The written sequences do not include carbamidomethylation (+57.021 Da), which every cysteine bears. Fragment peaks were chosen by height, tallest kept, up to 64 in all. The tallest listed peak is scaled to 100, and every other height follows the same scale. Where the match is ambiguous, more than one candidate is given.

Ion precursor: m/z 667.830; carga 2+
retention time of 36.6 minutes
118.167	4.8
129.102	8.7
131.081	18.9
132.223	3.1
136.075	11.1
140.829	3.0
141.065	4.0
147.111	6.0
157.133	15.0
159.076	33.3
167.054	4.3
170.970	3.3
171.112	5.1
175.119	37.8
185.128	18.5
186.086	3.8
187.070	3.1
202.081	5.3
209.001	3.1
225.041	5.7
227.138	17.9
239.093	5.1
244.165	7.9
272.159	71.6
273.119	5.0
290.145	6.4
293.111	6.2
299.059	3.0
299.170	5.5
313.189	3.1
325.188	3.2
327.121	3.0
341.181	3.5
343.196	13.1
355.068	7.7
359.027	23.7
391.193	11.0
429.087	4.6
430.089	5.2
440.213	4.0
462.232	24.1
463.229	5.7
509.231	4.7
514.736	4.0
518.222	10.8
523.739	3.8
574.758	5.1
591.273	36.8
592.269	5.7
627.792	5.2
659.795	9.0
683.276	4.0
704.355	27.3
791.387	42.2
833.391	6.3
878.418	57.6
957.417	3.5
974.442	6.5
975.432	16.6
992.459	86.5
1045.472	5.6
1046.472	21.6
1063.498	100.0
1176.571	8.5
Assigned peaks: 175.119 is y1; 290.145 is y2; 391.193 is y3; 462.232 is y4; 591.273 is y5; 704.355 is y6; 791.387 is y7; 878.418 is y8; 992.459 is y9; 1063.498 is y10; 1176.571 is y11; 159.076 is b2; 272.159 is b3; 343.196 is b4; 273.119 is y2-NH3; 974.442 is y9-H2O; 975.432 is y9-NH3; 1046.472 is y10-NH3; 523.739 is y10-NH3++; 141.065 is b2-H2O; 325.188 is b4-H2O; 440.213 is b5-NH3; 131.081 is a2; 244.165 is a3; 157.133 is int. AI-CO; 185.128 is int. AI; 186.086 is int. AN; 202.081 is int. NS; 299.170 is int. IAN
Candidate: SAIANSSIEATDR
Confidence: almost certain, 99%
Elemental formula: C53H91N17O23
Calculated monoisotopic mass: 1333.6474 Da
Share of listed intensity explained: 76%
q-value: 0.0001

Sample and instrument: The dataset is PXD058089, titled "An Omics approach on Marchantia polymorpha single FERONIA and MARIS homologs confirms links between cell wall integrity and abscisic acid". The biological source of the sample is Marchantia polymorpha. Sample conditions: run type: fraction series; material: thallus with rhizoids; pooled conditions: Tak-1, Tak-2, Mpfer-1, Mpmri-1; extract: strong cation exchange fractionation; fraction: SCX fraction 5. The proteins were cleaved with trypsin. Fragmentation: HCD; instrument: Q Exactive Plus.